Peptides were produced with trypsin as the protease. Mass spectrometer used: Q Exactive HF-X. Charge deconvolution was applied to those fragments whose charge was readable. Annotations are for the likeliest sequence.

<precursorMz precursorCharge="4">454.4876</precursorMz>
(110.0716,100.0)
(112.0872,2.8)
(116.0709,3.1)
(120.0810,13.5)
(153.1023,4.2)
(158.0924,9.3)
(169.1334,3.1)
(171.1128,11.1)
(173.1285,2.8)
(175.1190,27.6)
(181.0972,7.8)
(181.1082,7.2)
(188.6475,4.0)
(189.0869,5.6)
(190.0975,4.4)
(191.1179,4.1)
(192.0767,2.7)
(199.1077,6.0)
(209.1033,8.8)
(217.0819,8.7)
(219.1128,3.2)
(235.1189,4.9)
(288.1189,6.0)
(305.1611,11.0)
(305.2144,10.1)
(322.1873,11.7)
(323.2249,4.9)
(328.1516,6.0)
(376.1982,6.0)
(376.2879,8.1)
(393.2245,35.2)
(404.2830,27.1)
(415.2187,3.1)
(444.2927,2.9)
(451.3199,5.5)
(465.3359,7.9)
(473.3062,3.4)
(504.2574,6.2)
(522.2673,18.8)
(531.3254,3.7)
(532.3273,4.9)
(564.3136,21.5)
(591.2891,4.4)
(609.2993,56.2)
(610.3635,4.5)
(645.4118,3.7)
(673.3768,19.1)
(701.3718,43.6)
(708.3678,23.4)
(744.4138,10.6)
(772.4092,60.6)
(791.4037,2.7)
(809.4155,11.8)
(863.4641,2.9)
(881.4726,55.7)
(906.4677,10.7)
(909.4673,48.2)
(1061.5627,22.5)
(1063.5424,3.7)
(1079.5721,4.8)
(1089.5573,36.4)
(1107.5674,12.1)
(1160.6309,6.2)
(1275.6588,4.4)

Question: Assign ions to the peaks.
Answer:
175.1190	y1 +R
322.1873	y2 +F
393.2245	y3 +A
522.2673	y4 +E
609.2993	y5 +S
708.3678	y6 +V
809.4155	y7 +T
906.4677	y8 +P
404.2830	b1 +[TMTpro]-V
564.3136	b2 +C[Carbamidomethyl]
701.3718	b3 +H
772.4092	b4 +A
909.4673	b5 +H
1107.5674	b7 +PT
158.0924	y1-NH3
305.1611	y2-NH3
376.1982	y3-NH3
504.2574	y4-H2O
591.2891	y5-H2O
791.4037	y7-H2O
1089.5573	b7-H2O
1275.6588	b9-H2O
376.2879	a1
673.3768	a3
744.4138	a4
881.4726	a5
1079.5721	a7
171.1128	PT-CO internal
181.0972	PT-H2O internal
181.1082	HA-CO internal
189.0869	SE-CO internal
191.1179	AF-CO internal
199.1077	PT internal
209.1033	HA internal
217.0819	SE internal
219.1128	AF internal
235.1189	HP internal
288.1189	SEA internal
110.0716	imm H
112.0872	imm R-NH3
120.0810	imm F
305.2144	cleaved tag

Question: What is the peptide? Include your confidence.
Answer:
1) [TMTpro]-VC[Carbamidomethyl]HAHPTVSEAFR	99%

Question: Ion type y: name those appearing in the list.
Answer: y1, y2, y3, y4, y5, y6, y7 and y8.